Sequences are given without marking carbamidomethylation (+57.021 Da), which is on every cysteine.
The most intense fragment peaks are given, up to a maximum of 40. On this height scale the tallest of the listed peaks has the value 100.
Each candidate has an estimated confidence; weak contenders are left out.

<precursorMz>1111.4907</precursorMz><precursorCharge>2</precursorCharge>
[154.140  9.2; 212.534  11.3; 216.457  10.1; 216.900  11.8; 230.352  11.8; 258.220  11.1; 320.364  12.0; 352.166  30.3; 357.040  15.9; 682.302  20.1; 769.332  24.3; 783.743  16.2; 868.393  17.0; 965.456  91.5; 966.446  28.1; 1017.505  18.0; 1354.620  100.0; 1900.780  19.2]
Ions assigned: y5 = 682.302, y6 +S = 769.332, y7 +V = 868.393, y8 +P = 965.456, y11 +PYE = 1354.620, b3 +GFF = 352.166
Proposed peptides:
1. GFFICDQPYEPVSPYSCR - strong
Modified residues: only the fixed ones | Chemical formula: C100H140N24O30S2 | Theoretical neutral mass: 2220.9609 Da | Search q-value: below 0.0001 | Neutral mass: 2220.967 Da

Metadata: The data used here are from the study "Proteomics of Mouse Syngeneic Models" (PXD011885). The sample was taken from Mus musculus. Experimental condition: strain: EL4; tumor type: T cell lymphoma; extract: membrane-enriched fraction. The proteins underwent trypsin digestion. Run on Q Exactive, fragmented with HCD.